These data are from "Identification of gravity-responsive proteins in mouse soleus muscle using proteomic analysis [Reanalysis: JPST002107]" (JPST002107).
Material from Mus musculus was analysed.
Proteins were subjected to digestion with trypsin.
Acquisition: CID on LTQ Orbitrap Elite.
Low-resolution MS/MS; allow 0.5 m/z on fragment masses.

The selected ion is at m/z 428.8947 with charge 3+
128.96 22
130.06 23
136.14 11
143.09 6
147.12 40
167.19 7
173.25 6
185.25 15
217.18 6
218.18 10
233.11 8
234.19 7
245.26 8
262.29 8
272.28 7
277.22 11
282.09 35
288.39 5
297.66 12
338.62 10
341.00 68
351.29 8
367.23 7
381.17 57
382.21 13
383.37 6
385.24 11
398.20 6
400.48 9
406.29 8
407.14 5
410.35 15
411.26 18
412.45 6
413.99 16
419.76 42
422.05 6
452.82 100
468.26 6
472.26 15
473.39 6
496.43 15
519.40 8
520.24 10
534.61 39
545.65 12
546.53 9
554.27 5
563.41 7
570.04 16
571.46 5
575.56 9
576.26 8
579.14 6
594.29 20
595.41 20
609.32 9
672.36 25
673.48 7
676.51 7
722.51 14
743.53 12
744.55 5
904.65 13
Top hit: [Carbamidomethyl]-HRPDLIDYAK [50%] / H[Carbamidomethyl]RPDLIDYAK [20%]
The doubt is over which residue is modified.
Precursor neutral mass: 1283.662 Da
Annotated peaks, assuming the first:
* 136.14 = imm(Y)
* 147.12 = y1+
* 167.19 = a1+
* 218.18 = y2+
* 282.09 = b4++
* 338.62 = b5++
* 351.29 = b2+
* 381.17 = y3+
* 382.21 = y3+ iso1
* 410.35 = y7-H2O++
* 452.82 = b7++
* 496.43 = y4+
* 534.61 = b8++
* 563.41 = b4+
* 570.04 = b9++
* 609.32 = y5+
* 676.51 = b5+
* 722.51 = y6+
* 904.65 = b7+